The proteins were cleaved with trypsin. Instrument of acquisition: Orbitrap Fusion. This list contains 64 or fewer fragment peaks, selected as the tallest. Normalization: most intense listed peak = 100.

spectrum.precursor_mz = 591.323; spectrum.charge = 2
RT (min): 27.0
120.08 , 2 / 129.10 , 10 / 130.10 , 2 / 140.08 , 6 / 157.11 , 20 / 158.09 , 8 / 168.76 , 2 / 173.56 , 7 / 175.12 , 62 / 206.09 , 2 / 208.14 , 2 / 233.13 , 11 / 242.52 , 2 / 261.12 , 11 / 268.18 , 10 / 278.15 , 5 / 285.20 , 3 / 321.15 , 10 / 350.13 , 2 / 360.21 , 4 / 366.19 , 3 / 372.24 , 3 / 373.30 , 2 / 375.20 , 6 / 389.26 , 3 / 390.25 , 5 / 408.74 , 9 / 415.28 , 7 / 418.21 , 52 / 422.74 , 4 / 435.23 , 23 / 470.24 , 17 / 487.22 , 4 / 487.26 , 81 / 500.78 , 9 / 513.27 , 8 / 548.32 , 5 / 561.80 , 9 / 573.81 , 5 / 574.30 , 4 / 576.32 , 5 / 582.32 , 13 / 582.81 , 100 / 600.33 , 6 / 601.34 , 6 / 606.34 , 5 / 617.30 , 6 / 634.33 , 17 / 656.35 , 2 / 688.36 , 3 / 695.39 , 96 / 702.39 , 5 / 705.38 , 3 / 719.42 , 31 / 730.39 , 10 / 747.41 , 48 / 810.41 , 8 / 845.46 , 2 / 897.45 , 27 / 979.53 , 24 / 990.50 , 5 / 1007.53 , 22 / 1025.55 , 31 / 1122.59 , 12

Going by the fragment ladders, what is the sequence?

The uncharged mass of the precursor at m/z 591.323 (2+) is 1180.631 Da.

y series | from C-terminus | start H2O + H+ (19.018):
y1 175.12: +156.10 = R
y3 435.23: +260.11 = a gap (could be L/I + M(+15.99), or P + Y, in either order)
y4 548.32: +113.09 = L/I
y5 695.39: +147.07 = F
y6 810.41: +115.02 = D
y7 897.45: +87.04 = S
y8 1025.55: +128.10 = K
Remaining mass between the last y ion and MH+: 156.09 = R

The b series goes from the N-terminus, and its starting value is a proton (1.007):
b2 285.20: +284.19 = a gap (could be K + R, in either order)
b3 372.24: +87.04 = S
b4 487.26: +115.02 = D
b5 634.33: +147.07 = F
b6 747.41: +113.08 = L/I
b8 1007.53: +260.12 = a gap (could be L/I + M(+15.99), or P + Y, in either order)
From the final b ion to the whole peptide (MH+ minus water): 156.10 = R

Reading, N- to C-terminus: RKSDFL[gap 260.12]R (unresolved stretches are given as masses). L is written for L/I.

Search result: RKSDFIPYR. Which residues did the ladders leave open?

260.12: PY, 260.116 by calculation
The whole peptide comes to 1180.635 Da, against 1180.631 measured.

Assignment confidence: 0.99
Annotation: 120.08 = imm F, 157.11 = y1-H2O, 158.09 = y1-NH3, 175.12 = y1, 233.13 = internal PY-CO, 261.12 = internal PY, 268.18 = b2-NH3, 285.20 = b2, 321.15 = y2-NH3, 350.13 = internal SDF, 372.24 = b3, 418.21 = y3-NH3, 422.74 = b7++, 435.23 = y3, 470.24 = b4-NH3, 487.26 = b4, 513.27 = y8++, 548.32 = y4, 582.32 = precursor-H2O++, 582.81 = precursor-NH3++, 606.34 = a5, 617.30 = b5-NH3, 634.33 = b5, 695.39 = y5, 719.42 = a6, 730.39 = b6-NH3, 747.41 = b6, 810.41 = y6, 897.45 = y7, 979.53 = a8, 990.50 = b8-NH3, 1007.53 = b8, 1025.55 = y8